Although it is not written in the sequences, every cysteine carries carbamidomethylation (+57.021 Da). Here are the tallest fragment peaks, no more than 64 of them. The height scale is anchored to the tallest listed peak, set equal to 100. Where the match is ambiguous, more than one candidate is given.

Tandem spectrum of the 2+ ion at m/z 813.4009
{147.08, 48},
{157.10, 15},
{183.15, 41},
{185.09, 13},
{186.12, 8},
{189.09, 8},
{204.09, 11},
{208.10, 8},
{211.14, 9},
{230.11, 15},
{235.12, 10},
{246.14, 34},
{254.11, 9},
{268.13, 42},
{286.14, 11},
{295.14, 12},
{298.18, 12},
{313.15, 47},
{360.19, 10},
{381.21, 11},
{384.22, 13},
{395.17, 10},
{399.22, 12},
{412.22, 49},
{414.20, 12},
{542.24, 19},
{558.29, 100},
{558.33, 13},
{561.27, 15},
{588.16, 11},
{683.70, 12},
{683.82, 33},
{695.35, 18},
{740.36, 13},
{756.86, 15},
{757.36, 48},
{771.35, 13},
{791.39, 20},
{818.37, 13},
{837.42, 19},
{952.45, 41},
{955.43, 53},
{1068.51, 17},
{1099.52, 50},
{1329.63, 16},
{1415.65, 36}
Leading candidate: IPSTQFDAAHPTNVQ
Estimated confidence: high, 99%
Formula: C71H108N20O24
Calculated monoisotopic mass: 1624.7845 Da
Precursor mass error: +1.7 ppm
Share of listed intensity explained: 71%
Measured neutral mass: 1624.787 Da
Explained peaks: y1 = 147.08, internal-PS-CO = 157.10, a2 = 183.15, internal-PS = 185.09, internal-ST = 189.09, b2 = 211.14, internal-TQ = 230.11, internal-HP = 235.12, y2 = 246.14, internal-PST-H2O = 268.13, internal-PST = 286.14, internal-PTN-H2O = 295.14, b3 = 298.18, internal-PTN = 313.15, y3 = 360.19, b4-H2O = 381.21, internal-DAAH = 395.17, b4 = 399.22, internal-PTNV = 412.22, internal-PSTQ = 414.20, y5 = 558.29, internal-PSTQF = 561.27, y6 = 695.35, b14(2+) = 740.36, y14(2+) = 756.86, y8 = 837.42, y9 = 952.45, b10 = 1068.51, y10 = 1099.52, y13 = 1415.65

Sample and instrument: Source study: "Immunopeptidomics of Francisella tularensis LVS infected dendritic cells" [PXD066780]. Digestion enzyme: none used. For these measurements the instrument was Q Exactive.